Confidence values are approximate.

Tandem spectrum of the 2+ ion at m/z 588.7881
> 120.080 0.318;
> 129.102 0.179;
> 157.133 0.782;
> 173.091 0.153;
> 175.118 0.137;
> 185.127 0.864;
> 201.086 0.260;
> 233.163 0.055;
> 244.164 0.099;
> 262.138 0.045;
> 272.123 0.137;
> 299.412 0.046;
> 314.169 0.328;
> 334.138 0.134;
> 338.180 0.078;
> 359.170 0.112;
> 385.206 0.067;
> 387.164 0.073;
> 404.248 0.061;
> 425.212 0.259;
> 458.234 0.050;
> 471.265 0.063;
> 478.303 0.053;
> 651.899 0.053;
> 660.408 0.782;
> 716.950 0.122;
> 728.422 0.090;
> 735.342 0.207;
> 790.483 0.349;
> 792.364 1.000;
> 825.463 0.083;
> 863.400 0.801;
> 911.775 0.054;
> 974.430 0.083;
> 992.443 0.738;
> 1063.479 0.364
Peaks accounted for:
ion	m/z
y1	175.118
y2	338.180
y3	425.212
y5	735.342
y6	792.364
y7	863.400
y8	992.443
y9	1063.479
b2	185.127
b3	314.169
b4	385.206
y5-H2O²⁺	359.170
y8-H2O	974.430
a2	157.133
internal AE-CO	173.091
internal AE	201.086
internal AEA	272.123
F immonium	120.080
Rank 1: IAEAGFYSYR
Assignment confidence: 0.99
Modifications: none | Theoretical neutral mass: 1175.5611 Da | Matched intensity: 74% | Protein: Cell division protein SepF (sepF, A0R008) | Residues: 205-214 | Taxon: Mycolicibacterium smegmatis

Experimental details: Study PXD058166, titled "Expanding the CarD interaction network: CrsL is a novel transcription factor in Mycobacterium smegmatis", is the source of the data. The sample was sourced from Mycolicibacterium smegmatis. Conditions of this sample: material: cells; genotype: CarD-FLAG; treatment: anhydrotetracycline induction; dose: 1 ng/mL anhydrotetracycline; time: stationary phase (24 h); medium: Middlebrook 7H9 with 0.2% glycerol and 0.05% Tween 80; extract: anti-FLAG immunoprecipitation eluate. Proteins were proteolysed with trypsin. Acquisition details: instrument Orbitrap Fusion Lumos, fragmentation HCD.